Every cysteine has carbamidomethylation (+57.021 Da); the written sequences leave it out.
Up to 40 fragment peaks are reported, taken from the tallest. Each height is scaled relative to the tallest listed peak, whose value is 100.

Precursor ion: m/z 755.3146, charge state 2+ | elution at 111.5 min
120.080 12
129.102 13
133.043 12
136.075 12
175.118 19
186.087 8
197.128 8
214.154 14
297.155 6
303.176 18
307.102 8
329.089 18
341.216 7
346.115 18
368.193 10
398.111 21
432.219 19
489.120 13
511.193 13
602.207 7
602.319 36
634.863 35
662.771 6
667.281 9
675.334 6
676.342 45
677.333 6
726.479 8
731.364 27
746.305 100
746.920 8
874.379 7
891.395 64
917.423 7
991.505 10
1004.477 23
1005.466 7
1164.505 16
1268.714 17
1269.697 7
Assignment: QGCCLCEGLEQR (0.99)
PTMs: only the fixed ones; Elemental formula: C57H96N20O22S3; Theoretical neutral mass: 1508.6170 Da; Precursor mass error: -1.6 ppm; Observed mass: 1508.615 Da
Annotated peaks:
175.118 y1
303.176 y2
432.219 y3
602.319 y5
731.364 y6
891.395 y7
1004.477 y8
1164.505 y9
662.771 y10 2+
186.087 b2
346.115 b3
329.089 b3-NH3
489.120 b4-NH3
602.207 b5-NH3
746.305 p-H2O 2+
133.043 imm. C(cam)

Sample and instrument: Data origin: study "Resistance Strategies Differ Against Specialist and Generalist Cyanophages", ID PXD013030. The sample: organism: Synechococcus; treatment: cyanophage infection. The proteins were cleaved with trypsin. Tandem mass spectra were obtained on Q Exactive by means of HCD fragmentation.